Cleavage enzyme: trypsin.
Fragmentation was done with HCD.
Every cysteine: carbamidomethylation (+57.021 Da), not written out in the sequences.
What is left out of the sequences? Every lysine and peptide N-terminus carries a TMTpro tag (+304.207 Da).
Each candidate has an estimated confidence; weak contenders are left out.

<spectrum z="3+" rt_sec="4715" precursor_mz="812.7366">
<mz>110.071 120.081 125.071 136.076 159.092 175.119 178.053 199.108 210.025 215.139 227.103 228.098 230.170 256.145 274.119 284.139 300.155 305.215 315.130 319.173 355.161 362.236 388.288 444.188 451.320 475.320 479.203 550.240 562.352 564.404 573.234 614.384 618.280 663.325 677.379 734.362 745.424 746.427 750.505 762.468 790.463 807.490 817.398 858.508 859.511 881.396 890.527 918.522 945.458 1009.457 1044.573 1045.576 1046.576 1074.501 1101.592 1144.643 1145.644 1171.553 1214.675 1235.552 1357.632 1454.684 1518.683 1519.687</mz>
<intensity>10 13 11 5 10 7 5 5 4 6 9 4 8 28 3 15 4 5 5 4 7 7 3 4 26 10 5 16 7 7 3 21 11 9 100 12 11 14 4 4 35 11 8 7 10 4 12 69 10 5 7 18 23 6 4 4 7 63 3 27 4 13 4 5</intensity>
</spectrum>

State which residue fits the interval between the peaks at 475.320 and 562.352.
The spacing of 87.032 matches serine (S), whose residue mass is 87.032.

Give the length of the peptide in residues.
19 residues long.

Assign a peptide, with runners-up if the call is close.
  GLSDLQPWPEQM[Oxidation]AIACGSR: firm

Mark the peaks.
175.119 → y1
319.173 → y3
479.203 → y4
550.240 → y5
663.325 → y6
734.362 → y7
881.396 → y8
1009.457 → y9
1235.552 → y11
618.280 → y11 2+
1518.683 → y13
362.236 → b1
475.320 → b2
562.352 → b3
677.379 → b4
790.463 → b5
918.522 → b6
817.398 → y8-CH4SO
945.458 → y9-CH4SO
1074.501 → y10-CH4SO
1171.553 → y11-CH4SO
1357.632 → y12-CH4SO
1454.684 → y13-CH4SO
762.468 → a5
890.527 → a6
199.108 → internal PE-CO
227.103 → internal PE
256.145 → internal PW-CO
284.139 → internal PW
355.161 → internal PEQ
573.234 → internal PEQM[Oxidation]A
159.092 → Imm-W
305.215 → cleaved tag
1519.687 → y13 isotope

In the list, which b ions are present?
b1, b2, b3, b4, b5 and b6.

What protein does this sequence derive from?
Dolichyl-phosphate beta-glucosyltransferase (Alg5, Q9DB25, Mus musculus), residues 179 to 197.

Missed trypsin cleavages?
None.

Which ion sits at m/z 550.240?
m/z 550.240 is identified as y5, representing the last 5 residues (ACGSR), charge 1+.